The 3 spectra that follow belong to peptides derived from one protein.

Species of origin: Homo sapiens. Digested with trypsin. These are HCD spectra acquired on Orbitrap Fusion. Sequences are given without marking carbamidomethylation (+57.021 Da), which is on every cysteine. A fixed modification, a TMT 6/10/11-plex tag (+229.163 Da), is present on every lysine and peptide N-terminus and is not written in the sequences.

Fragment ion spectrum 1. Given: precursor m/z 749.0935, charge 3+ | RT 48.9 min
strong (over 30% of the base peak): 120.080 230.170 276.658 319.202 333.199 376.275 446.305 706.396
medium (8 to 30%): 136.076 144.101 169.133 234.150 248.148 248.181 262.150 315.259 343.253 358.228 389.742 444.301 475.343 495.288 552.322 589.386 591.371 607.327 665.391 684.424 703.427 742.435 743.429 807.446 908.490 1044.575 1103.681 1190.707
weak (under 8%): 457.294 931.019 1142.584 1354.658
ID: LTFDTTFSPN[+0.9840]TGKK
Match probability: 0.98
Not ruled out: none
Annotated peaks:
120.08,imm. F
230.17,cleaved tag
315.26,a1
343.25,b1
376.28,y1
444.30,b2
446.31,y4++
591.37,b3
706.40,b4
807.45,b5
908.49,b6
1103.68,y6
1142.58,b8
1190.71,y7
1354.66,b10

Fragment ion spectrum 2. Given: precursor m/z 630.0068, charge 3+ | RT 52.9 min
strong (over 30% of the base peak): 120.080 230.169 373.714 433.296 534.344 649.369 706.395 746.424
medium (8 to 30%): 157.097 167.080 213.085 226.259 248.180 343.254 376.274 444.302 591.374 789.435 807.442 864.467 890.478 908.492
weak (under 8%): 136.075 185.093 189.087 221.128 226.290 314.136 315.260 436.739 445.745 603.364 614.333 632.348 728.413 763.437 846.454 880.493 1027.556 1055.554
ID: LTFDTTFSPN[+0.9840]TGK
Match probability: 0.99
Not ruled out: none
Annotated peaks:
120.08,imm. F
157.10,internal SP-CO
167.08,internal SP-H2O
185.09,internal SP
213.09,internal PN[+0.9840]
230.17,cleaved tag
314.14,internal PN[+0.9840]T
315.26,a1
343.25,b1
373.71,y5++
376.27,y1
433.30,y2
444.30,b2
534.34,y3
591.37,b3
632.35,y4-NH3
649.37,y4
706.40,b4
728.41,y5-H2O
746.42,y5
789.44,b5-H2O
807.44,b5
880.49,a6
890.48,b6-H2O
908.49,b6
1027.56,a7
1055.55,b7

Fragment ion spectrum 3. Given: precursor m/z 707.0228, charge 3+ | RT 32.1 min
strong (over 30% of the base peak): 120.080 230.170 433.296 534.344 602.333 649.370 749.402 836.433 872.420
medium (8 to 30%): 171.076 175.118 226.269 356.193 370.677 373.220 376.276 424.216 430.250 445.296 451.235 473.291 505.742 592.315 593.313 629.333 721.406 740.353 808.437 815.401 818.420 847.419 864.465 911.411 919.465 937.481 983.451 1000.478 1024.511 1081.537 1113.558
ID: SGVEFSTSGSSNTDTGK
Match probability: 0.99
Not ruled out: none
Annotated peaks:
120.08,imm. F
230.17,cleaved tag
376.28,y1
424.22,y6-NH3++
433.30,y2
445.30,a3
473.29,b3
534.34,y3
602.33,b4
649.37,y4
721.41,a5
749.40,b5
808.44,a6
818.42,b6-H2O
836.43,b6
864.47,y6
919.47,b7-H2O
937.48,b7
1024.51,b8
1081.54,b9

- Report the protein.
  Non-selective voltage-gated ion channel VDAC2 (VDAC2, P45880).

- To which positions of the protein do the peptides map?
  SGVEFSTSGSSNTDTGK (48-64), LTFDTTFSPNTGK (108-120), LTFDTTFSPNTGKK (108-121).

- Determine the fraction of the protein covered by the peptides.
  They cover 31 of 294 residues (11%).